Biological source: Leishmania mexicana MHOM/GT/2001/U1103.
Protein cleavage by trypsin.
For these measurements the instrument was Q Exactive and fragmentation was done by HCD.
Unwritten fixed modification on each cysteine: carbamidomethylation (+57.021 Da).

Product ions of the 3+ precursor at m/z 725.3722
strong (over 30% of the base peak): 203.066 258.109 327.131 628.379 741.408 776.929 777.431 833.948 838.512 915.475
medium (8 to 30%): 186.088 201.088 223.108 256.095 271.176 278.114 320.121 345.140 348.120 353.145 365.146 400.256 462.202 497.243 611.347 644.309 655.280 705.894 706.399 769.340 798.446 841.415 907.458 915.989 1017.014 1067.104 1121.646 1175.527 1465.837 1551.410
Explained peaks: 628.379 (y6), 838.512 (y8 +PL), 705.894 (y14++), 741.408 (y15++ +A), 776.929 (y16++ +A), 833.948 (y17++ +N), 915.475 (y18++ +Y), 258.109 (b3 +AAD), 345.140 (b4 +S), 271.176 (y2-NH3), 611.347 (y6-NH3), 1121.646 (y11-NH3), 327.131 (b4-H2O), 186.088 (int(NA)), 203.066 (int(DS)), 278.114 (int(YN)), 365.146 (int(SYN)), 706.399 (y14++ iso1), 777.431 (y16++ iso1)
Peptide call: AADSYNAAGTNSGRPLPGSVLR [90%]
Chemical formula: C91H148N30O32
Mass error: +3.3 ppm
Intensity explained: 72%
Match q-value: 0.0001
Taxon: Leishmania mexicana
Measured neutral mass: 2173.095 Da
Stretches of unproven order: A1-D3, G9-R14, P15-L16, P17-R22